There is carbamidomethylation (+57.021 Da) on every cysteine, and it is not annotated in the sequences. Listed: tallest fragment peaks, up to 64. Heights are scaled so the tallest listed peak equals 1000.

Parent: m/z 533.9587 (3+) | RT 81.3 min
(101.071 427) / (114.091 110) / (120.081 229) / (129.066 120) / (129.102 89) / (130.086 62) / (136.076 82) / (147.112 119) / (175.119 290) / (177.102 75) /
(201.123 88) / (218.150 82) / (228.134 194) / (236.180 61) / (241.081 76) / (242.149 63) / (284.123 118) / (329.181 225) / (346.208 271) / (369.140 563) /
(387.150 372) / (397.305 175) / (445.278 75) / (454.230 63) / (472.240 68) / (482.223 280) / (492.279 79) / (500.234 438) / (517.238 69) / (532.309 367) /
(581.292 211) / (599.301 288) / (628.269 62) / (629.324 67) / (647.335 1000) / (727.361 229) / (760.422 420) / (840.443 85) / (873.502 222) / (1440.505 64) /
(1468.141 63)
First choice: EEQIVQLLN[Deamidated]SVQAK
Posterior probability: 99%
Alternatives: none close
Intensity explained: 80%; Backbone bonds with an ion: 11 of 13; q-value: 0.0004; Species: Mus musculus; Order not shown by the fragments: E1-Q3
Annotation: 647.335 y6, 369.140 b3-H2O, 500.234 b4, 101.071 Q immonium, 760.422 y7, 387.150 b3, 532.309 y5, 599.301 b5, 482.223 b4-H2O, 346.208 y3, 727.361 b6, 329.181 y3-NH3, 873.502 y8, 581.292 b5-H2O, 228.134 int VQ, 147.112 y1, 129.102 y1-H2O, 201.123 y2-NH3, 840.443 b7, 218.150 y2, 492.279 y9-H2O++, 241.081 b2-H2O, 445.278 y4, 472.240 a4, 629.324 y6-H2O, 242.149 int QI, 130.086 y1-NH3

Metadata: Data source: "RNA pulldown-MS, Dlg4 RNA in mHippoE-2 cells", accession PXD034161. The sample derives from Mus musculus. Conditions of this sample: strain: mHippoE-2; material: hippocampal cell line lysate; extract: RNA pulldown, streptavidin-agarose, biotin elution. The digest was prepared with trypsin. Mass spectrometer used: Q Exactive HF.